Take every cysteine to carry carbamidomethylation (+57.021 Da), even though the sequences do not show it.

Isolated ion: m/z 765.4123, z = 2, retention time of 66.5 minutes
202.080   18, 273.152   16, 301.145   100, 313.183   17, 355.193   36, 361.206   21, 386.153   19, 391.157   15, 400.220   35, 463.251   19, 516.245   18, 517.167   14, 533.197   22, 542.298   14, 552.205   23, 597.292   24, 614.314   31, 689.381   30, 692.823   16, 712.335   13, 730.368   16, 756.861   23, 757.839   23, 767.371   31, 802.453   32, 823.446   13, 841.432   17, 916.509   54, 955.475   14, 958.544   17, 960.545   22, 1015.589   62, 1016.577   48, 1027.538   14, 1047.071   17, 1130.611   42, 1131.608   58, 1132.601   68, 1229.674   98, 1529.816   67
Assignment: SNVVDVNINLTDVK
Probability: 99%
PTMs: none; Molecular formula: C65H112N18O24; Monoisotopic mass: 1528.8097 Da; Precursor mass error: +0.2 ppm; Backbone bonds with an ion: 9 of 13; Protein: Predicted metalloprotease, contains C-terminal PDZ domain (SAMN05444388_105107, A0A1M5NS18); Observed mass: 1528.810 Da; Order taken from the database: S1-N2, L10-T11, D12-K14
Peak assignments: y3 (361.206), y6 (689.381), y7 (802.453), y8 (916.509), y9 (1015.589), y10 (1130.611), y11 (1229.674), b2 (202.080), b3 (301.145), b4 (400.220), b6 (614.314), b8 (841.432), b9 (955.475), b6-NH3 (597.292), b8-H2O (823.446), a3 (273.152), prec (1529.816), y10 iso1 (1131.608), y10 iso2 (1132.601)

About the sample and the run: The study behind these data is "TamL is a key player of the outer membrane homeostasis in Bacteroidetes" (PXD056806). The specimen is from Flavobacterium johnsoniae. Conditions of this sample: medium: CYE medium. The enzyme used for digestion was trypsin. Measured on timsTOF Pro.